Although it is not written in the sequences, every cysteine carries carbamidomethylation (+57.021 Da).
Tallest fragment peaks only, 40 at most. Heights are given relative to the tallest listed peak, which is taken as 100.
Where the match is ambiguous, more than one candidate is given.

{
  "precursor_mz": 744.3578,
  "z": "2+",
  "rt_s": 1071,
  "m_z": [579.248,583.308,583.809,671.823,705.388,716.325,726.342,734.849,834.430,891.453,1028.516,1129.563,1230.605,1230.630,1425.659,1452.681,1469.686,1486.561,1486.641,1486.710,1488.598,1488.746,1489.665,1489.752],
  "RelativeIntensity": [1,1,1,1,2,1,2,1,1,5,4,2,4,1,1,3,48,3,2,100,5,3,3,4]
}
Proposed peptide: QETTHGQ[Deamidated]TINTTR
P(correct): 90%
Modifications: deamidation on Q7; Mass error: -0.1 ppm; Share of listed intensity explained: 10%; Backbone bonds with an ion: 6 of 12; Source protein: Filaggrin-2 (FLG2, Q5D862)
Annotation: 891.453 -> y8, 1028.516 -> y9, 1230.605 -> y11, 705.388 -> y6, 1129.563 -> y10, 671.823 -> y12-NH3 2+, 834.430 -> y7, 579.248 -> b5-H2O

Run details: Sample: Chryseobacterium nematophagum. Sample conditions: material: culture supernatant (secreted proteins); time: overnight culture; extract: TCA precipitation. The protease here was trypsin. Note that the instrument was timsTOF HT.